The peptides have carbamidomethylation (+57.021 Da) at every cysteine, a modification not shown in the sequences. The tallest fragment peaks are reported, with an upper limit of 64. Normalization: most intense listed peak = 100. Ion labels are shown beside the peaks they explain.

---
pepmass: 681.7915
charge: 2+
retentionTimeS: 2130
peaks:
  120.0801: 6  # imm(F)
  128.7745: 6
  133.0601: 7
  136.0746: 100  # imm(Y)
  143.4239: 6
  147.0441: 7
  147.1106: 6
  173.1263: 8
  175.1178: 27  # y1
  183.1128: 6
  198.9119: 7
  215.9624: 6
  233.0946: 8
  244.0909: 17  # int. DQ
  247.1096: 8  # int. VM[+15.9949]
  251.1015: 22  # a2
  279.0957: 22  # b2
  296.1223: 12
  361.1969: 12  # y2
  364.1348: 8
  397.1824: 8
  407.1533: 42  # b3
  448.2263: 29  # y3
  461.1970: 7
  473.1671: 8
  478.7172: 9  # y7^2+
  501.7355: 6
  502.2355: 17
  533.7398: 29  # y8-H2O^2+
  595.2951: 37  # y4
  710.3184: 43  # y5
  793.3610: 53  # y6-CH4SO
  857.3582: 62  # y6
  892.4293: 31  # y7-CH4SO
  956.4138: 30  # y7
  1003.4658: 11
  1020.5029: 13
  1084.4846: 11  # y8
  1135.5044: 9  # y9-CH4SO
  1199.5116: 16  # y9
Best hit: YDQVM[+15.9949]DFSWR
Conf.: confident, 99%
Molecular formula: C61H83N15O19S | Calculated mass: 1361.5710 Da | Explained intensity: 80% | Backbone bonds with an ion: 9 of 9 | Order taken from the database: none

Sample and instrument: Protein digestion was performed with trypsin. Acquisition details: instrument Orbitrap Exploris 480, fragmentation HCD.